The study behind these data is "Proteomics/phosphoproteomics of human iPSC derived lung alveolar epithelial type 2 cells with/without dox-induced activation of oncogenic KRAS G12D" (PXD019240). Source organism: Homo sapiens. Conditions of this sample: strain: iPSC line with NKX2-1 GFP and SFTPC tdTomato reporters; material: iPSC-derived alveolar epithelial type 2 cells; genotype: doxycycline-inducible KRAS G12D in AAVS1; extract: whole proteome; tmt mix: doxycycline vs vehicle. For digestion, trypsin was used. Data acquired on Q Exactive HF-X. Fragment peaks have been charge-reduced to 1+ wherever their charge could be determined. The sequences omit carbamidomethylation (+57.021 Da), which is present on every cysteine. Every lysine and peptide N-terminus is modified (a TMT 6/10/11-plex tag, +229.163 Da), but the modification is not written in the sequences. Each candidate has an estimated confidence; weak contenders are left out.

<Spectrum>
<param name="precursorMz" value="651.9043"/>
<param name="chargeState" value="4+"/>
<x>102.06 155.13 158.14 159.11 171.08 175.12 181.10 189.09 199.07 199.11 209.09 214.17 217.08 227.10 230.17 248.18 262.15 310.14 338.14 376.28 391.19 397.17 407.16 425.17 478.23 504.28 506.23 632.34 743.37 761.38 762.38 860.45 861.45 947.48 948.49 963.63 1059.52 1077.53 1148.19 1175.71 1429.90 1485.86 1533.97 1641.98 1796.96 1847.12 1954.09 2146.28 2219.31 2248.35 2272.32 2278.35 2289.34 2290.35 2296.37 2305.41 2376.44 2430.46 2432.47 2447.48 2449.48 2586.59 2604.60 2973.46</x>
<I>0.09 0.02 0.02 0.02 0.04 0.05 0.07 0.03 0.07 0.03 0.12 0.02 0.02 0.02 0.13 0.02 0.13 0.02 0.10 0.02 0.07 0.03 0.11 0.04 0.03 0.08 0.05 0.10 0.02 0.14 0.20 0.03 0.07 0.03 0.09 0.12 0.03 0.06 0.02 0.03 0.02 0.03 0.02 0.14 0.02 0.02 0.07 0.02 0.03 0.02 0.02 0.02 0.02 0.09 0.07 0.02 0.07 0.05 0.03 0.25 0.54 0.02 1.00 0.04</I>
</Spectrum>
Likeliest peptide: AGEKVEKPDTKEK
Confidence: fairly confident, 90%
PTMs: only the fixed ones
Calculated mass: 2603.5872 Da
Explained intensity: 31%
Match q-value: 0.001
Protein's organism: Homo sapiens
Neutral mass: 2603.588 Da
Marked peaks: 102.06 (immonium E), 230.17 (tag ion), 376.28 (y1), 963.63 (y4), 1175.71 (y6), 1429.90 (b7), 1641.98 (b9), 2604.60 (parent)